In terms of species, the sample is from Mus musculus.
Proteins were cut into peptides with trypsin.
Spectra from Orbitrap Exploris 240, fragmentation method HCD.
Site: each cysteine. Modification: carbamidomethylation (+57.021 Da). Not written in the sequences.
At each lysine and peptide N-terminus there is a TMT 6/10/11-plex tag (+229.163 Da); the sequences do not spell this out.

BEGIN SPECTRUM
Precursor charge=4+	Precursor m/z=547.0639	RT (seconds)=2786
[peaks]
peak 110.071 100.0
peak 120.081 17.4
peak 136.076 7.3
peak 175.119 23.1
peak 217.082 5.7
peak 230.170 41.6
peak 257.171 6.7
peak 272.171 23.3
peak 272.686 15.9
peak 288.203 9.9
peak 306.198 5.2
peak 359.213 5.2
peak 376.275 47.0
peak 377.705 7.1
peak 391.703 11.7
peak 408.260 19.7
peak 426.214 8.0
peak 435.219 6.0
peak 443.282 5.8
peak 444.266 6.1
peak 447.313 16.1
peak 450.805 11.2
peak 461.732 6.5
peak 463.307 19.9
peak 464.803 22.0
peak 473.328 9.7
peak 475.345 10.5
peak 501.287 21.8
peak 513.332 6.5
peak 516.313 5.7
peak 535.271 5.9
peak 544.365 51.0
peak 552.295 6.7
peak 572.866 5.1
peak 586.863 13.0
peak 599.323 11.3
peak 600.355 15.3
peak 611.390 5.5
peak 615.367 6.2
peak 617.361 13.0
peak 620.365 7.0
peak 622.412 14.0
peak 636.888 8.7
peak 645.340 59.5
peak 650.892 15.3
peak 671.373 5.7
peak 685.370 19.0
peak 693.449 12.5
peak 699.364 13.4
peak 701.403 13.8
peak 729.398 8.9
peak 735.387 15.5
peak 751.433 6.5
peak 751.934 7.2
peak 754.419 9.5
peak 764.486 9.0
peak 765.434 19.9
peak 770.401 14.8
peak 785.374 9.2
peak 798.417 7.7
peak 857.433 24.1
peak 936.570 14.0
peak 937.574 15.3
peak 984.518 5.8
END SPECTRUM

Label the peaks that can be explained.
110.071: imm H, 120.081: imm F, 175.119: y1, 230.170: cleaved tag, 288.203: y2, 408.260: b3²⁺, 464.803: b4²⁺, 513.332: b5²⁺, 516.313: y4, 586.863: b6²⁺, 617.361: y5, 650.892: b7²⁺, 754.419: y6

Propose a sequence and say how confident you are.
{"KNNIPFQMHTVELR": 0.99}
Apparently also in the isolation window: GGVSDHSAFMFVR, 3+, precursor 546.95. Ions: 443.282: b3, 552.295: y4, 645.340: b5, 699.364: y5, 770.401: y6, 857.433: y7